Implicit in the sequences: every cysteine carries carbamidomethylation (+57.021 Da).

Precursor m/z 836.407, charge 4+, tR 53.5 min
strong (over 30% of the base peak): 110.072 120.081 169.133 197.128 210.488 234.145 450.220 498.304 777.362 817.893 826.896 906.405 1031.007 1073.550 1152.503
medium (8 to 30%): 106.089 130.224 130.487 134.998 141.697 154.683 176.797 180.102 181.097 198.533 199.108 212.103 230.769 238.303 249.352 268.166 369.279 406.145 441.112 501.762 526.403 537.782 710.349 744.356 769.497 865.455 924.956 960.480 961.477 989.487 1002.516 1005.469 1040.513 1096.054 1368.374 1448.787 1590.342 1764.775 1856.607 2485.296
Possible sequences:
- RLIDYGFHAPTM[Oxidation]SFPVAGTLM[Oxidation]VEPTESESK | strong, 90%
Molecular formula: C148H228N36O48S2 | Monoisotopic mass: 3341.5948 Da | Share of listed intensity explained: 61% | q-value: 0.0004 | Measured neutral mass: 3341.599 Da | Residues the ladder does not order: R1-D4, Y5-F7, P10-F14, P15-V16, G18-L20, P24-E26, S27-E28, S29-K30
Labelled peaks: H immonium 110.072, F immonium 120.081, internal PV-28 169.133, internal PT-18 181.097, internal PV 197.128, internal PT 199.108, y2 234.145, internal PVA 268.166, y4 450.220, b4 498.304, b8(2+) 501.762, b13-18(2+) 744.356, y7 777.362, b14-18(2+) 817.893, b14(2+) 826.896, b7 865.455, y8 906.405, b16(2+) 924.956, b17(2+) 960.480, b8 1002.516, y9 1005.469, b19-17(2+) 1031.007, b9 1073.550, b20(2+) 1096.054, y10 1152.503

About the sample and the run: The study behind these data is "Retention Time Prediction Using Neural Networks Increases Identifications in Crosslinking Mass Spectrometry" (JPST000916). The sample was taken from Escherichia coli. The sample: strain: K-12 BW25113; material: cell lysate (soluble high molecular weight proteome); treatment: crosslinked with disuccinimidyl suberate; extract: SEC fractions pooled, SCX and hSAX fractionation; fraction: SCX 18, hSAX 10. Enzymatic digestion was performed using trypsin. Which instrument? Q Exactive.